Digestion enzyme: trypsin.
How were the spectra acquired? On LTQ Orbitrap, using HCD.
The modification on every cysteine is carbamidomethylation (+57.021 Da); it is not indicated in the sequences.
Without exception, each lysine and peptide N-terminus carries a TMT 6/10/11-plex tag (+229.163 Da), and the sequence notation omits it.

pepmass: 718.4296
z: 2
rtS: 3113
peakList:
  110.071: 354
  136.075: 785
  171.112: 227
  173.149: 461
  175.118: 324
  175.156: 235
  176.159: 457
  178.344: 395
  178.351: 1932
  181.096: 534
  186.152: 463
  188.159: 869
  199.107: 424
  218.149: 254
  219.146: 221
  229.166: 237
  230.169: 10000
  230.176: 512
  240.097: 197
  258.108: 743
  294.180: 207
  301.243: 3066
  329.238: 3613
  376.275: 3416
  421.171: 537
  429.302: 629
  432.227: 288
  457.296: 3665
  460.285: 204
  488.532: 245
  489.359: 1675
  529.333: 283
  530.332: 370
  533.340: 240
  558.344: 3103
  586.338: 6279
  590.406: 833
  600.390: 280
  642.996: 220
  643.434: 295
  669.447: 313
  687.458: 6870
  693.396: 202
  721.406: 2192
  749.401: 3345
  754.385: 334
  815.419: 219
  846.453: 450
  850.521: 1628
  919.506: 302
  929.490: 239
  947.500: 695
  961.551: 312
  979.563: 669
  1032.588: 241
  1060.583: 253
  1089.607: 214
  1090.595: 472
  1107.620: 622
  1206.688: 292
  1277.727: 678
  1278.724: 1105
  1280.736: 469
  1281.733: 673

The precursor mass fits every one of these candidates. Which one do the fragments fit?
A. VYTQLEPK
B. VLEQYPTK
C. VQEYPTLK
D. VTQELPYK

C

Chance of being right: 99%
Labelled peaks: imm(Y) (136.075), internal PT-CO (171.112), internal PT-H2O (181.096), internal PT (199.107), tag ion (230.169), internal QE-H2O (240.097), internal QE (258.108), a1 (301.243), b1 (329.238), y1 (376.275), internal QEY (421.171), a2 (429.302), b2 (457.296), y2 (489.359), a3 (558.344), b3 (586.338), y3 (590.406), y4-H2O (669.447), y4 (687.458), a4 (721.406), b4 (749.401), b5 (846.453), y5 (850.521), a6 (919.506), b6-H2O (929.490), b6 (947.500), y6-H2O (961.551), y6 (979.563), a7 (1032.588), b7 (1060.583), y7-H2O (1089.607), y7-NH3 (1090.595), y7 (1107.620)